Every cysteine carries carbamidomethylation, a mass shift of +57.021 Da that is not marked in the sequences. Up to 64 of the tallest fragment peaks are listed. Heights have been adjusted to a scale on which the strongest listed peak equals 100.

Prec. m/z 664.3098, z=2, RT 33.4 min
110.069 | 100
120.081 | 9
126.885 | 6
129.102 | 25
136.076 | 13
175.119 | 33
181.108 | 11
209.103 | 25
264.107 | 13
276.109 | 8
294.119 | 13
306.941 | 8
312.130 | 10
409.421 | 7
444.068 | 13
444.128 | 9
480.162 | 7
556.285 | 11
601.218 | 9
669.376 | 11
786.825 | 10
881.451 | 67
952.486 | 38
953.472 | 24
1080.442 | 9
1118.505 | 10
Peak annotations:
110.069 H immonium
881.451 y7-CH4SO
952.486 y8-CH4SO
175.119 y1
209.103 int. HA
136.076 Y immonium
294.119 b3-H2O
669.376 y5
556.285 y4
181.108 int. HA-CO
312.130 b3
120.081 F immonium
Interpretation: SSHAM(ox)EIFYAR
Confidence in the match: probable, 90%
Modified residues: oxidation on M5; Theoretical neutral mass: 1326.6027 Da; Backbone bonds with an ion: 4 of 10; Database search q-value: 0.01; Protein: Citrate lyase subunit beta (citE, A0A0B7GXI8); Protein positions: 169-179; Neutral mass: 1326.605 Da; Order taken from the database: S1-H3, A4-E6, F8-A10

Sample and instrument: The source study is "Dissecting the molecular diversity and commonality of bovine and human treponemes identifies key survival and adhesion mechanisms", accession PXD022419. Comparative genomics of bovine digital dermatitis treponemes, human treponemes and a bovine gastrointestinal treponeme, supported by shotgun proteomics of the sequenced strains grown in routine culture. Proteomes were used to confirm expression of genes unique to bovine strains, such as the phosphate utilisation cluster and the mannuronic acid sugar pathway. Sample details: material: cell pellet. Digestion of the proteins employed trypsin. Mass spectrometer used: Q Exactive.